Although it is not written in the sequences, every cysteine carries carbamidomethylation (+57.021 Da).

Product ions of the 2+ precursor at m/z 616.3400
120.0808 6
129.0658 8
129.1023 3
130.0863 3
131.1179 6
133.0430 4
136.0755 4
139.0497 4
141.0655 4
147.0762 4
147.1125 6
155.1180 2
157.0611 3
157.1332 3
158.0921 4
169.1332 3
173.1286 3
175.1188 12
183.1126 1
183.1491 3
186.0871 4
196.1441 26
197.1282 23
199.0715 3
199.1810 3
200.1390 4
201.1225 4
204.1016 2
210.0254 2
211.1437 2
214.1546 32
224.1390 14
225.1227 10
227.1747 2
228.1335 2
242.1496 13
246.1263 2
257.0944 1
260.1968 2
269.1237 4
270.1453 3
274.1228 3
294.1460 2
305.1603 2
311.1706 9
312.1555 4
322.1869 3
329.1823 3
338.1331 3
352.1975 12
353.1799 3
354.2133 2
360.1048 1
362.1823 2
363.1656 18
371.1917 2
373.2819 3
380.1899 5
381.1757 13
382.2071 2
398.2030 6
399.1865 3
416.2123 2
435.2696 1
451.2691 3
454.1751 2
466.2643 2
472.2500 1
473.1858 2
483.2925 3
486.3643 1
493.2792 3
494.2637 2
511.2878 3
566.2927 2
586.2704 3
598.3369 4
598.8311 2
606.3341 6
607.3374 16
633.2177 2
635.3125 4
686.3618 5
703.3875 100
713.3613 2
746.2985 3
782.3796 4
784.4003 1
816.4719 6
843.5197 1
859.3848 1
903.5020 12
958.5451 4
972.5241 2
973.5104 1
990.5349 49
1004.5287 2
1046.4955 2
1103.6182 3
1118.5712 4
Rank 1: QLSSLPGNIFR, probability 90%
Mods: none
Calculated monoisotopic mass: 1230.6721 Da
Precursor error: -5.4 ppm
Share of listed intensity explained: 60%
Cleavages seen: 9 of 10
Measured neutral mass: 1230.665 Da
Order not fixed by the main ion series: G7-N8
Fragment ions: immonium F = 120.0808 | y1-NH3 = 158.0921 | int. LS-CO = 173.1286 | y1 = 175.1188 | int. LS-H2O = 183.1126 | int. LP-CO = 183.1491 | int. NI-CO = 200.1390 | int. LS = 201.1225 | int. LP = 211.1437 | a2 = 214.1546 | b2-H2O = 224.1390 | b2-NH3 = 225.1227 | int. NI = 228.1335 | b2 = 242.1496 | int. PGN = 269.1237 | y2-NH3 = 305.1603 | b3-H2O = 311.1706 | b3-NH3 = 312.1555 | y2 = 322.1869 | b3 = 329.1823 | y6^2+ = 352.1975 | int. LPGN = 382.2071 | b4-H2O = 398.2030 | b4-NH3 = 399.1865 | b4 = 416.2123 | y3 = 435.2696 | b5-H2O = 511.2878 | y5 = 606.3341 | p-H2O^2+ = 607.3374 | y6-NH3 = 686.3618 | y6 = 703.3875 | y7 = 816.4719 | y8 = 903.5020 | y9-H2O = 972.5241 | y9-NH3 = 973.5104 | y9 = 990.5349 | y10 = 1103.6182

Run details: The specimen is from Homo sapiens. Experimental condition: material: urine; clinical group: healthy; extract: protein fraction (ultrafiltration retentate, digested); fraction: fraction 3-5; method: LC-MS/MS, Q Exactive. These are HCD spectra.